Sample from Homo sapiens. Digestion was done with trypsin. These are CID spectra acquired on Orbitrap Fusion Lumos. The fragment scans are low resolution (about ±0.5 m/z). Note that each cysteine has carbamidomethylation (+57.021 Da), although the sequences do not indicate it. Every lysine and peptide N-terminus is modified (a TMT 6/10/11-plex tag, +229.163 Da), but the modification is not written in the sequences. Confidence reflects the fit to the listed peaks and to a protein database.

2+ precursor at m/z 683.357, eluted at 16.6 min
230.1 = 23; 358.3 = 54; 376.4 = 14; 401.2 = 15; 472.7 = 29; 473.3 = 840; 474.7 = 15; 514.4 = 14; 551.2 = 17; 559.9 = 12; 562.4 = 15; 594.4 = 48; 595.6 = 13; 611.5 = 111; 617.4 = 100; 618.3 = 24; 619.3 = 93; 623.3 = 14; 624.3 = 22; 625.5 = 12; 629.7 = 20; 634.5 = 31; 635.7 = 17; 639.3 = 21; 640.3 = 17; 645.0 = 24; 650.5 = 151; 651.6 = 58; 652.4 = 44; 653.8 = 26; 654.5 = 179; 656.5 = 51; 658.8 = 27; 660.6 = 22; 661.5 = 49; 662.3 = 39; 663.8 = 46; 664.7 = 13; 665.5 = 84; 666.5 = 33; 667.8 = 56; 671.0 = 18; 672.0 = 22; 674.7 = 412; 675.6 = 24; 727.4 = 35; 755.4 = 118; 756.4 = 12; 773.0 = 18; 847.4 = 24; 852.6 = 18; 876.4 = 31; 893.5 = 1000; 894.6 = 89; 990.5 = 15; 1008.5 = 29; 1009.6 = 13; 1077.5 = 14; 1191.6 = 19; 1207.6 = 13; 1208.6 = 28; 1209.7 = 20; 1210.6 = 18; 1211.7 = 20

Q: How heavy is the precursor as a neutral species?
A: Multiplying (m/z − 1.00728) by 2 gives a neutral mass of 1364.699 Da.

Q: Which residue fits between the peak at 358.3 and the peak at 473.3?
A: Here the gap is 115.0, a match for aspartate (D) with its residue mass of 115.0.

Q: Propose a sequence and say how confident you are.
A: QDPNAPPQNR [confident, 99%]

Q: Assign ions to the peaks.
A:
893.5 y8+
473.3 b2+
674.7 p-H2O++
755.4 b5+
611.5 y5+
894.6 y8+ isotope
665.5 y6-NH3+
358.3 b1+
656.5 a4+
594.4 y5-NH3+
727.4 a5+
876.4 y8-NH3+
1008.5 y9+
1191.6 b9+
1009.6 y9+ isotope
756.4 b5+ isotope

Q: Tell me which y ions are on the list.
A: y5, y8 and y9.

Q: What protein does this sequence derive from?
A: Transcription initiation factor TFIID subunit 5 (TAF5, Q15542), residues 417 to 426.

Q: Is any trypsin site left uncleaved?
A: None were missed.

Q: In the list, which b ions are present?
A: b1, b2, b5 and b9.